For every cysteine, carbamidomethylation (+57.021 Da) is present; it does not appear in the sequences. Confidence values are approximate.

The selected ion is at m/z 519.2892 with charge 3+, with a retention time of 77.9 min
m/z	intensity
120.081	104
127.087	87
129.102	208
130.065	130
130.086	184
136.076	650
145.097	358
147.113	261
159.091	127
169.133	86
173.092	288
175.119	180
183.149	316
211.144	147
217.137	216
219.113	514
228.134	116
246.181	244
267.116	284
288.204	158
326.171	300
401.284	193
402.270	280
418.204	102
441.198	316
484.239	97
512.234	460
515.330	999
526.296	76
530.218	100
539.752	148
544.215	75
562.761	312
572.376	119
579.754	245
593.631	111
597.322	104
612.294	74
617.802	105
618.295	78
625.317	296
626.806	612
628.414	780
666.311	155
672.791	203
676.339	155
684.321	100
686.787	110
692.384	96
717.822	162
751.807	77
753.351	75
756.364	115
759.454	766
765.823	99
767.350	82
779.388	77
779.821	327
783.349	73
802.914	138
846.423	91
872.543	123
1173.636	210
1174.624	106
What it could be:
#1 ATPLDDAIMINLIR 99%
Chemical formula: C68H118N18O21S
Mass error: +1.2 ppm
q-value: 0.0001
Organism: Psylliodes chrysocephalus
Order not shown by the fragments: A1-T2, P3-L4, D5-A7
Annotation:
120.081	104	?
127.087	87	?
129.102	208	?
130.065	130	?
130.086	184	?
136.076	650	?
145.097	358	a2
147.113	261	?
159.091	127	?
169.133	86	?
173.092	288	b2
175.119	180	y1
183.149	316	?
211.144	147	?
217.137	216	?
219.113	514	?
228.134	116	?
246.181	244	?
267.116	284	?
288.204	158	y2
326.171	300	internal PLD
401.284	193	y3
402.270	280	?
418.204	102	?
441.198	316	internal PLDD
484.239	97	?
512.234	460	internal PLDDA
515.330	999	y4
526.296	76	?
530.218	100	?
539.752	148	?
544.215	75	?
562.761	312	?
572.376	119	?
579.754	245	?
593.631	111	?
597.322	104	?
612.294	74	?
617.802	105	?
618.295	78	?
625.317	296	internal PLDDAI
626.806	612	?
628.414	780	y5
666.311	155	b7-H2O
672.791	203	?
676.339	155	?
684.321	100	b7
686.787	110	?
692.384	96	y12²⁺
717.822	162	?
751.807	77	?
753.351	75	?
756.364	115	?
759.454	766	y6
765.823	99	?
767.350	82	?
779.388	77	b8-H2O
779.821	327	?
783.349	73	?
802.914	138	?
846.423	91	?
872.543	123	y7
1173.636	210	y10
1174.624	106	?

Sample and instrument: Sample origin: Psylliodes chrysocephalus. Sample conditions: material: whole body, adult females (pool of 4). Protein cleavage by trypsin. Instrument: Q Exactive; fragmentation: HCD.